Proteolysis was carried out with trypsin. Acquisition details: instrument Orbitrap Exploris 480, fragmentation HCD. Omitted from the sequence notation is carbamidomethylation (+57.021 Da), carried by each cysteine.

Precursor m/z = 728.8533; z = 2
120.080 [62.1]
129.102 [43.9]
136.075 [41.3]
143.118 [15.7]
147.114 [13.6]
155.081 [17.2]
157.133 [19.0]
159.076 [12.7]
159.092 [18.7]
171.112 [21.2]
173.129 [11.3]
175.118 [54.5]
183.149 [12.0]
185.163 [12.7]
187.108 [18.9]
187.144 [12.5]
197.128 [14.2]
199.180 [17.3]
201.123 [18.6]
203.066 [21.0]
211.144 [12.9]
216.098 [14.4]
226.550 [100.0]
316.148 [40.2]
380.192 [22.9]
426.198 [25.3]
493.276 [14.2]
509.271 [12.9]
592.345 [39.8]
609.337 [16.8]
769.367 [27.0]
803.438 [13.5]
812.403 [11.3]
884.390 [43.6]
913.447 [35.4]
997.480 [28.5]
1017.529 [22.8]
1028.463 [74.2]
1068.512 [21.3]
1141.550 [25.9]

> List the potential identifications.
SDLIDTTEMYLR, 99%

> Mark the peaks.
* 136.075 = imm Y
* 175.118 = y1
* 203.066 = b2
* 316.148 = b3
* 812.403 = y6
* 913.447 = y7
* 1028.463 = y8
* 1141.550 = y9